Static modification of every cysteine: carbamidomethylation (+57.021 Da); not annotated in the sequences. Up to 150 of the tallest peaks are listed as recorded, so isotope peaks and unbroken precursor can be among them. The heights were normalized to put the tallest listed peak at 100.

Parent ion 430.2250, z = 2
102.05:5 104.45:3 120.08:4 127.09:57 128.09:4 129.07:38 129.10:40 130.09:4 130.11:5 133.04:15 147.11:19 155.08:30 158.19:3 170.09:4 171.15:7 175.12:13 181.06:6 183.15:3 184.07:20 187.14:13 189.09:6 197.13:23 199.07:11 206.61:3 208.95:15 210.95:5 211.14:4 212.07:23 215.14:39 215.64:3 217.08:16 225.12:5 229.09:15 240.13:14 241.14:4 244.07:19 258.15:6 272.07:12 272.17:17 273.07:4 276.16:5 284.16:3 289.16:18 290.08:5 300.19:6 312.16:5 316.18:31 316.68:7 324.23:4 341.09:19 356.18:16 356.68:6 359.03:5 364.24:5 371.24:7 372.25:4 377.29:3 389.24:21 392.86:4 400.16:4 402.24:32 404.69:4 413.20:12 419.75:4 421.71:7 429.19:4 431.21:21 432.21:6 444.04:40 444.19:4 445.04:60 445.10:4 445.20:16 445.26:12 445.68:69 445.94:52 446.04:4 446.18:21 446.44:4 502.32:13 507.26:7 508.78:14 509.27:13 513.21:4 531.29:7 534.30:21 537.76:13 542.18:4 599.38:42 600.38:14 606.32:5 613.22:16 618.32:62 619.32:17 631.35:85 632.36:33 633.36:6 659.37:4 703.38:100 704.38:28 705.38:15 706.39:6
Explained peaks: 175.12 is y1 | 272.17 is y2 | 371.24 is y3 | 534.30 is y4 | 631.35 is y5 | 316.18 is y5^2 | 229.09 is b2 | 212.07 is b2-NH3 | 421.71 is prec-NH3^2 | 316.68 is y5^2 isotope | 632.36 is y5 isotope | 633.36 is y5 2nd isotope
Interpretation: NNPYVPR
Assignment confidence: near certain
Formula: C38H58N12O11 | Theoretical neutral mass: 858.4348 Da | Explained intensity: 16% | Backbone bonds with an ion: 5 of 6 | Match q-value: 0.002 | Protein's organism: Homo sapiens | Observed mass: 858.435 Da | Peptide ends: one end was not made by the enzyme

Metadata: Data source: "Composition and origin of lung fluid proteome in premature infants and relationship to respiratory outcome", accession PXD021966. Organism of origin: Homo sapiens. Global proteomics of tracheal aspirate and plasma from intubated extremely premature infants with lung injury, to find the composition and origin of lung fluid proteins and candidate biomarkers of later respiratory outcome. This deposit contains tracheal aspirate and plasma runs from different infants. The sample: material: tracheal aspirate; clinical group: intubated premature infant with lung injury. Protein digestion was performed with trypsin. MS/MS on Q Exactive, fragmentation by HCD.